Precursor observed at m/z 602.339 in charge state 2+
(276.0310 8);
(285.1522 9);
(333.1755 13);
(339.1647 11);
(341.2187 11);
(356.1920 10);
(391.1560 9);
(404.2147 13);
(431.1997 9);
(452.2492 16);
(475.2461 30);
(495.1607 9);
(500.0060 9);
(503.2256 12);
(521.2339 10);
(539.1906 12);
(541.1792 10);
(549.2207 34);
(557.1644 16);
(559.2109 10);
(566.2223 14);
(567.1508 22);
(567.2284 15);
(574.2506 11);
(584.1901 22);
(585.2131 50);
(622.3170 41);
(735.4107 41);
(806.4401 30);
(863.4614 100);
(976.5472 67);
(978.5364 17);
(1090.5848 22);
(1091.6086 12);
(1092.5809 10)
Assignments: 333.1755 = y3 | 404.2147 = y4 | 475.2461 = y5 | 622.3170 = y6 | 735.4107 = y7 | 806.4401 = y8 | 863.4614 = y9 | 976.5472 = y10 | 1090.5848 = y11 | 341.2187 = b3 | 452.2492 = b5-NH3 | 356.1920 = NLGA internal
Suggested sequence: INLGALFAADAK
Estimated confidence: 99%
Other contenders: none close
Explained intensity: 54% | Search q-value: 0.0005 | Order not shown by the fragments: D10-K12

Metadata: The proteins had been digested by trypsin. Instrument = Orbitrap Exploris 480.